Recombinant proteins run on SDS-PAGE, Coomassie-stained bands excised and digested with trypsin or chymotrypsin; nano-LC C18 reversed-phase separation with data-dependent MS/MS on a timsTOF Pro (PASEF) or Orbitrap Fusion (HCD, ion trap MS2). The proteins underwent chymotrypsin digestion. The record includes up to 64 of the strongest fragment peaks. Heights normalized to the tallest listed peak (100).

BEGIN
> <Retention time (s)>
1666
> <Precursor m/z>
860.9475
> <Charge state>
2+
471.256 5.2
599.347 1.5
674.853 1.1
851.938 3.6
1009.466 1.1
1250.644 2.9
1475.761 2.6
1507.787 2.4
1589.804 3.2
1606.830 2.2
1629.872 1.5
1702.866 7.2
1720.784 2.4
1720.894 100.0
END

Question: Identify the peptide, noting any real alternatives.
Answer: NVAGVC(cam)HRDLKPQNL
Est. probability: 99%

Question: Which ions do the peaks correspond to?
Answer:
y4	471.256
y5	599.347
p-H2O²⁺	851.938
b9	1009.466
b11	1250.644
b13	1475.761
y13	1507.787
b14	1589.804
y14	1606.830
p	1720.894

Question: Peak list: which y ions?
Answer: y4, y5, y13 and y14.

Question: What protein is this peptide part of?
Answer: Shaggy-related protein kinase eta (ASK7, Q39011), residues 157 to 171 (shared; other genes: 3).

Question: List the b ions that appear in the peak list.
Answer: b9, b11, b13 and b14.

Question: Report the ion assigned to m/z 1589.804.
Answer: Peak m/z 1589.804 -> b14: the first 14 residues (NVAGVCHRDLKPQN), charge 1+.